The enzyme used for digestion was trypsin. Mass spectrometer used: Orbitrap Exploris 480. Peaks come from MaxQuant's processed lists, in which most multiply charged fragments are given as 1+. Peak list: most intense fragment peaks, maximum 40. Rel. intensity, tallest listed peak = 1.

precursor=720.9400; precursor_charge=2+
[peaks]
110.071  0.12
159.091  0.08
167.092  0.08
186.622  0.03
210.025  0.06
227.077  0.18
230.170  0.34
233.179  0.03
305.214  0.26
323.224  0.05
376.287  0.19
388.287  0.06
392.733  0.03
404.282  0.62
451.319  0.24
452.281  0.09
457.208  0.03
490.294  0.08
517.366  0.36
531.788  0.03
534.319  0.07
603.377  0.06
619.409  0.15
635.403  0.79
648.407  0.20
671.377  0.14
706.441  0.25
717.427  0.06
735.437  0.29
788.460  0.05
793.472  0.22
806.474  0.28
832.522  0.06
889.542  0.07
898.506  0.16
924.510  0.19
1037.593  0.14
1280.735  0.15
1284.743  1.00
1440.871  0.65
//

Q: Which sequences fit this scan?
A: [TMTpro]-VIMSAPSK[TMTpro] (very high, 99%)

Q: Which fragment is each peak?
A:
mz,ion
635.403,y3
1440.871,prec
404.282,b1
517.366,b2
735.437,b4
806.474,b5
305.214,cleaved tag
706.441,y4
451.319,y1
793.472,y5
648.407,b3
924.510,y6
376.287,a1
1037.593,y7
717.427,b4-H2O
788.460,b5-H2O

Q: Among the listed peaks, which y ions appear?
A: y1, y3, y4, y5, y6 and y7.

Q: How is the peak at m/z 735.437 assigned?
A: m/z 735.437: b4, the first 4 residues (VIMS), charge 1+.

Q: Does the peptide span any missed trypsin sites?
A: Count: 0.

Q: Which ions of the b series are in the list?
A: b1, b2, b3, b4 and b5.